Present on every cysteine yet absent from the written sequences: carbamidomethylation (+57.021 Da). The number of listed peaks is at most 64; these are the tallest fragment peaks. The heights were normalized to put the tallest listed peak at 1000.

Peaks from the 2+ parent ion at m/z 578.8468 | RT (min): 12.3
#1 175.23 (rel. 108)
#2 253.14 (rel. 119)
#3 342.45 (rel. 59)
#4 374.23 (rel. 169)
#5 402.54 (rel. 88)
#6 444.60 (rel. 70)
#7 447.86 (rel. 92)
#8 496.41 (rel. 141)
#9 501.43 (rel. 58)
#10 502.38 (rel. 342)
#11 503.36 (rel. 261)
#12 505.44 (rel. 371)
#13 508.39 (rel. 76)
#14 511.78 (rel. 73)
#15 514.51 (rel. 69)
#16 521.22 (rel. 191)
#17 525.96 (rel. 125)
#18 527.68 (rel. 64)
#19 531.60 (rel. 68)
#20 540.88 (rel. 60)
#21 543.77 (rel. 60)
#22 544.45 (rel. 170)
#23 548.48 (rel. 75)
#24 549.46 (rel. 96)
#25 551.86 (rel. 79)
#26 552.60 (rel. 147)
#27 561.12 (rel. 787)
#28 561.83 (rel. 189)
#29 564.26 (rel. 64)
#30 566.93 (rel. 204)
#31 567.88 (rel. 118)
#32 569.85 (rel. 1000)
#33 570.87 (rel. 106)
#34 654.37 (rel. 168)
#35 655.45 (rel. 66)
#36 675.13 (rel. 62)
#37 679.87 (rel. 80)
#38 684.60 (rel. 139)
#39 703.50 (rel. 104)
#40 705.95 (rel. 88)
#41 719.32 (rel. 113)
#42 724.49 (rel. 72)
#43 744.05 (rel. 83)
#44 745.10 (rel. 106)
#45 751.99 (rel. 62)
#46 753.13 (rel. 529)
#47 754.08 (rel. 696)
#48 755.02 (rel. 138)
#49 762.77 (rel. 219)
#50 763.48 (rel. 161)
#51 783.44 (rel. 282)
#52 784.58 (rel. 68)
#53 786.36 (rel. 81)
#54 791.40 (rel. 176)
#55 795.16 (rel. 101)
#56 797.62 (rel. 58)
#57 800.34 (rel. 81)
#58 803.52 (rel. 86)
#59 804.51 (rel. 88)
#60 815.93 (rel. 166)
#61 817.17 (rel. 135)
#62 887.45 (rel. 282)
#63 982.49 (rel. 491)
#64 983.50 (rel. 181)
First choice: LRALAEEAKR
Confidence in the match: good
Mods: none; Theoretical neutral mass: 1155.6724 Da; Mass error: +5.7 ppm; Explained intensity: 29%; Cleavages seen: 5 of 9; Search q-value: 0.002; Protein match: Plectin (PLEC, Q15149); Protein positions: 1943-1952; Taxon: Homo sapiens; Neutral mass: 1155.679 Da
Interpreted peaks:
175.23  y1
253.14  b2-NH3
374.23  y3
508.39  b5-NH3
569.85  precursor-H2O++
654.37  b6
655.45  b6 M+1
703.50  y6
783.44  b7
784.58  b7 M+1
887.45  y8
982.49  b9
983.50  b9 M+1

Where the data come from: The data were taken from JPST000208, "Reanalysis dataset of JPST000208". The specimen is from Homo sapiens. The sample: material: cultured cells; health: colorectal cancer; mixed cell lines: SW480 (non-metastatic) and SW620 (metastatic). Digested with trypsin. The instrument used was LTQ Orbitrap Velos. The fragment scans are low resolution (about ±0.5 m/z).